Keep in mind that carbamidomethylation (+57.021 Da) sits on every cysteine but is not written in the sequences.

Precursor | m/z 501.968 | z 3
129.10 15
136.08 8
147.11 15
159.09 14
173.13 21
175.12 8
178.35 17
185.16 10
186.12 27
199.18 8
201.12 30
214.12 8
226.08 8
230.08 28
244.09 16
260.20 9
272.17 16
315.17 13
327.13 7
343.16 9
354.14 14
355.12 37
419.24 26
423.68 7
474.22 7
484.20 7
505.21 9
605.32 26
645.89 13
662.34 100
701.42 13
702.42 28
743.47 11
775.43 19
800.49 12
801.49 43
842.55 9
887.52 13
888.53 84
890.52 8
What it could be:
- NVSTFLVQAGLVKK (0.90)
Calculated mass: 1502.8821 Da; Share of listed intensity explained: 26%; Measured neutral mass: 1502.882 Da; Residues the ladder does not order: N1-V2, S3-L6, Q8-K13
Identified fragments: 129.10 -> y1-H2O | 147.11 -> y1 | 186.12 -> a2 | 214.12 -> b2 | 645.89 -> y12(2+) | 662.34 -> b6 | 743.47 -> y7 | 842.55 -> y8
Looks chimeric with: GGDLGWFPR, 2+, precursor 502.75. Ions: 175.12 -> y1 | 230.08 -> b3 | 272.17 -> y2 | 343.16 -> b4 | 419.24 -> y3 | 605.32 -> y4

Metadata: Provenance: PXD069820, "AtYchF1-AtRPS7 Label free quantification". Organism of origin: Arabidopsis thaliana. Label-free proteomics of Arabidopsis seedlings overexpressing AtYchF1 or AtRPS7 in their respective knockdown mutant backgrounds. Lines expressing interaction-deficient mutant forms are included to assess the functional significance of the YchF1–RPS7 interaction, with Columbia wild type as a control. Total protein from 11-day-old whole seedlings, chloroform-methanol precipitation, urea lysis, DTT/iodoacetamide, overnight tryptic digestion, C18 desalting; label-free LC-MS/MS on an Orbitrap Fusion Lumos. Conditions of this sample: material: whole seedlings; time: 11 days old. The digesting enzyme was trypsin. Fragmentation was carried out by HCD, with Orbitrap Fusion Lumos as the instrument.